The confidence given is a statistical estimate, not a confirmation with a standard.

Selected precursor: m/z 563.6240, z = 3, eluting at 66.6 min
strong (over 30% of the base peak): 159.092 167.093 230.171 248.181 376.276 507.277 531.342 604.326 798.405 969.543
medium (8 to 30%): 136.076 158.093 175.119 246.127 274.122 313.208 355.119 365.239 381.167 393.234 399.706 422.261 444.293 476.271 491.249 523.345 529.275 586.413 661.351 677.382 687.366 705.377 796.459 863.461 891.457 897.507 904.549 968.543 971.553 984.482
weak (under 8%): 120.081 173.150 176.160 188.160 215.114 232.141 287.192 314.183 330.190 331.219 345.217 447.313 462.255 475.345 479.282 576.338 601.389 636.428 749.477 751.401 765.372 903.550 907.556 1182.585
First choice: [+229.1629]-YNPTWH[+57.0215]C[+57.0215]IVGR
Match confidence: 75%
Measured neutral mass: 1687.850 Da
Peak identities: [(230.171, "tag ion"), (507.277, "b2"), (604.326, "b3"), (159.092, "Imm-W"), (798.405, "y6"), (705.377, "b4"), (393.234, "b1"), (175.119, "y1"), (399.706, "y6++"), (444.293, "y4"), (136.076, "Imm-Y"), (863.461, "a5"), (677.382, "a4"), (984.482, "y7"), (687.366, "b4-H2O"), (365.239, "a1"), (891.457, "b5"), (158.093, "y1-NH3"), (314.183, "y3-NH3"), (1182.585, "y9"), (479.282, "a2"), (232.141, "y2"), (576.338, "a3"), (215.114, "y2-NH3")]

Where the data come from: Source species: Mus musculus. Sample conditions: material: spinal cord, Triton X-100 insoluble fraction; extract: 0.5% Triton X-100 insoluble fraction. The proteins had been digested by trypsin. Instrument | Orbitrap Fusion Lumos.